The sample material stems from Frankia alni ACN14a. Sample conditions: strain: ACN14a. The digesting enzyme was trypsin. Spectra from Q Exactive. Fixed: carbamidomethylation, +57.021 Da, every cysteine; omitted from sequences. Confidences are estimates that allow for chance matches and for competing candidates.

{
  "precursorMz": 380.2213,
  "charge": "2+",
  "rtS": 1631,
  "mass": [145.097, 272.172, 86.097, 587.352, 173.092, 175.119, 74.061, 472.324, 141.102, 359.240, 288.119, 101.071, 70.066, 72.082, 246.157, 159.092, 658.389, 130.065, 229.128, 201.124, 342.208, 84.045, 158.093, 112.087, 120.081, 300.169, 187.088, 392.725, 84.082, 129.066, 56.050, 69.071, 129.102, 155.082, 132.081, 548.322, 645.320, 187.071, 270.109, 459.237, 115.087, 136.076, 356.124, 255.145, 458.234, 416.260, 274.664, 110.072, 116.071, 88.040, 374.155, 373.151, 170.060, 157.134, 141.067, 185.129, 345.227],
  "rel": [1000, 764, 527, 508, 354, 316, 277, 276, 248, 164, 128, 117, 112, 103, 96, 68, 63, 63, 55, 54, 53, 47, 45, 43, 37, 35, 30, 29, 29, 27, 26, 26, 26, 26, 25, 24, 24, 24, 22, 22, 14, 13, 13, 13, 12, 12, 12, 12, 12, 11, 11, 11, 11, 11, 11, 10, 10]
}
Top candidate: TADLLAR
Certainty: near certain, 99%
Competing matches: none found
Chemical formula: C32H58N10O11
Precursor mass error: -0.8 ppm
Fragment assignments:
y1 +R 175.12
y2 +A 246.16
y3 +L 359.24
y4 +L 472.32
y5 +D 587.35
y6 +A 658.39
b2 +TA 173.09
b3 +D 288.12
y1-NH3 158.09
y2-NH3 229.13
b2-H2O 155.08
b3-H2O 270.11
a1 74.06
a2 145.10
int(LA-CO) 157.13
int(LA) 185.13
int(AD) 187.07
immonium L/I 86.10
immonium D 88.04
immonium R-NH3 112.09